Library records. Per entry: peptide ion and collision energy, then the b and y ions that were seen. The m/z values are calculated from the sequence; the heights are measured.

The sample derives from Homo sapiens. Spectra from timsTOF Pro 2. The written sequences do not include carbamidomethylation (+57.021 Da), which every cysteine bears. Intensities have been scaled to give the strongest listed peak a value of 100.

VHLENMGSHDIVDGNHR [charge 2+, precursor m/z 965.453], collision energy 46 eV
{1332.6365, 22} b12
{1206.5610, 37} y11
{1120.4840, 11} b10
{1062.5076, 28} y9
{1005.4571, 56} b9
{925.4486, 40} y8
{868.3982, 45} b8
{810.4217, 100} y7
{781.3661, 47} b7
{724.3447, 50} b6
{697.3376, 50} y6
{598.2692, 82} y5
{593.3042, 40} b5
{483.2422, 71} y4
{479.2613, 40} b4
{426.2208, 51} y3
{350.2187, 46} b3
{312.1779, 45} y2
{237.1346, 33} b2

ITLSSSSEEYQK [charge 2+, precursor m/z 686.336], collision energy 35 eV
{1258.5797, 83} y11
{1157.5321, 22} y10
{1044.4480, 100} y9
{957.4160, 92} y8
{870.3840, 79} y7
{783.3519, 91} y6
{696.3199, 84} y5

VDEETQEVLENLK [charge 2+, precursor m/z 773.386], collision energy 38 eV
{1446.6958, 10} y12
{1202.6263, 25} y10
{1172.5317, 49} b10
{1073.5837, 37} y9
{1043.4891, 46} b9
{972.5360, 16} y8
{930.4051, 48} b8
{844.4775, 36} y7
{831.3367, 87} b7
{715.4349, 77} y6
{702.2941, 47} b6
{616.3665, 77} y5
{574.2355, 56} b5
{503.2824, 100} y4
{473.1878, 45} b4
{374.2398, 59} y3
{344.1452, 42} b3
{215.1026, 64} b2

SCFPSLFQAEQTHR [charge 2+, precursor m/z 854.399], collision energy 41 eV
{1313.6597, 24} y11
{1216.6069, 36} y10
{1129.5748, 21} y9
{1038.4713, 33} b9
{1016.4908, 65} y8
{967.4342, 50} b8
{869.4224, 37} y7
{839.3756, 33} b7
{741.3638, 62} y6
{692.3073, 47} b6
{670.3267, 11} y5
{579.2231, 31} b5
{541.2841, 44} y4
{395.1384, 59} b3
{248.0699, 100} b2

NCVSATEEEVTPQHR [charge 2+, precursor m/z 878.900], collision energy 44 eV
{1482.7183, 28} y13
{1383.6499, 25} y12
{1296.6179, 30} y11
{1225.5808, 100} y10
{1124.5331, 61} y9
{1020.3939, 15} b9
{995.4905, 76} y8
{891.3513, 23} b8
{866.4479, 16} y7
{762.3087, 29} b7
{737.4053, 65} y6
{638.3369, 48} y5
{537.2892, 44} y4
{461.1813, 54} b4
{374.1493, 63} b3

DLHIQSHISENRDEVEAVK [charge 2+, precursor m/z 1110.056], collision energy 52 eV
{1388.7015, 84} y12
{1275.6176, 51} y11
{944.4948, 38} b8
{831.4108, 100} b7
{479.2613, 64} b4
{446.2609, 8} y4
{366.1772, 64} b3

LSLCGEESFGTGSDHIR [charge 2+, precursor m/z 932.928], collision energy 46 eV
{1577.6537, 23} b15
{1551.6493, 28} y14
{1391.6187, 65} y13
{1334.5972, 87} y12
{1205.5546, 45} y11
{1076.5120, 79} y10
{989.4799, 66} y9
{876.3768, 76} b8
{842.4115, 100} y8
{789.3447, 45} b7
{785.3900, 88} y7
{684.3423, 59} y6
{627.3209, 86} y5
{540.2889, 64} y4
{531.2595, 52} b5
{474.2381, 99} b4
{425.2619, 79} y3
{314.2074, 44} b3

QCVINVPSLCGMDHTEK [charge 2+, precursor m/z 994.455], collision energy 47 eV
{1274.5504, 64} y11
{977.3815, 36} y8
{714.3604, 82} b6
{629.2889, 21} y5
{615.2919, 63} b5
{388.1649, 100} b3
{289.0965, 69} b2

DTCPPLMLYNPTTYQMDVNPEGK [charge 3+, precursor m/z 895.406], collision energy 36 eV
{1281.5780, 67} y11
{1205.5330, 74} b10
{1180.5303, 45} y10
{1017.4670, 67} y9
{928.4267, 61} b8
{889.4084, 54} y8
{815.3427, 61} b7
{797.3643, 18} y14^2
{758.3679, 46} y7
{740.3428, 74} y13^2
{445.2078, 100} y8^2
{430.2296, 50} y4
{377.1125, 69} b3

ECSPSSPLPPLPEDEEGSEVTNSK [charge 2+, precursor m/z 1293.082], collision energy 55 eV
{1165.5558, 88} b11
{1079.4851, 33} y10
{858.3662, 57} b8
{745.2821, 75} b7
{648.2294, 32} b6
{449.2354, 47} y4
{348.1877, 100} y3